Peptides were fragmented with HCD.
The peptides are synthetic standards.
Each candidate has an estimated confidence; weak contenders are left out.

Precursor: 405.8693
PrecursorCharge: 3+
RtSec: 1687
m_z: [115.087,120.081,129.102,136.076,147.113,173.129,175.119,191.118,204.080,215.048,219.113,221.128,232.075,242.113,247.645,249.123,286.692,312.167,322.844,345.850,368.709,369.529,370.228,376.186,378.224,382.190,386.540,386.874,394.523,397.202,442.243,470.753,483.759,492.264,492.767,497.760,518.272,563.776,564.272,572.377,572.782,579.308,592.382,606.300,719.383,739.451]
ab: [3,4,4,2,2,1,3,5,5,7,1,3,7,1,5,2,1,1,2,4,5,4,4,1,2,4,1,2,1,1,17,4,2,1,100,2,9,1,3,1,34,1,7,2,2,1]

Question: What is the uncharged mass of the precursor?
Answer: 1214.586 Da, where the mass equals 3 times (m/z − 1.00728).

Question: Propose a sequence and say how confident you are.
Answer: {"AC(cam)TFLEYRR": "very high, 99%"}

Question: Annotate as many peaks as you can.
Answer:
mz,ion
120.081,imm F
136.076,imm Y
175.119,y1
204.080,a2
221.128,internal-TF-CO
232.075,b2
247.645,y3^2
249.123,internal-TF
312.167,y4^2
368.709,y5^2
382.190,y8^3
442.243,y6^2
483.759,y7-H2O^2
492.767,y7^2
563.776,y8-H2O^2
564.272,y8-NH3^2
572.782,y8^2
606.300,y4-NH3
719.383,y5-NH3